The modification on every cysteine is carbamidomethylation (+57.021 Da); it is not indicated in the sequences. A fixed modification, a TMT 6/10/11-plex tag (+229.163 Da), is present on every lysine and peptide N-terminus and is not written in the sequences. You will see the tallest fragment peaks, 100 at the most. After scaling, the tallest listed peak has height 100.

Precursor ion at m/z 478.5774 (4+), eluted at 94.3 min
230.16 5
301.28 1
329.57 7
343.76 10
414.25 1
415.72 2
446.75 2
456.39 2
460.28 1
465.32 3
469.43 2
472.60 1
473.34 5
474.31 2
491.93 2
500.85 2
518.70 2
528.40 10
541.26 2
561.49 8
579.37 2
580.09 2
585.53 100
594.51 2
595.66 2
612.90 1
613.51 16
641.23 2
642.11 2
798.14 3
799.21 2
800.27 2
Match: VKPQAVKPK
Assignment confidence: 0.99
Alternatives: -
Mods: only the fixed ones
Chemical formula: C78[13C]16H163N17[15N]4O19
Calculated monoisotopic mass: 1910.2852 Da
Precursor error: -2.5 ppm
Share of listed intensity explained: 23%
Backbone bonds with an ion: 5 of 8
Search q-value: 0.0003
Precursor neutral mass: 1910.280 Da
Annotated peaks: b2(2+) (343.76) | y4(2+) (465.32) | y2 (473.34) | y2 M+1 (474.31) | y8(3+) (528.40) | b6(2+) (541.26) | y7(2+) (613.51)

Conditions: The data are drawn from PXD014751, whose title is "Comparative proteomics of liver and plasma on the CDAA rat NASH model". organism=Rattus norvegicus. Sample details: strain: Han Wistar (RjHan:WI); time: 12 weeks on diet; diet: CDAA and CSAA animals mixed in one TMT plex. The protease here was trypsin. Note that the data were acquired on Orbitrap Fusion Lumos with CID fragmentation. Fragments were measured at unit resolution, so match them within 0.5 m/z.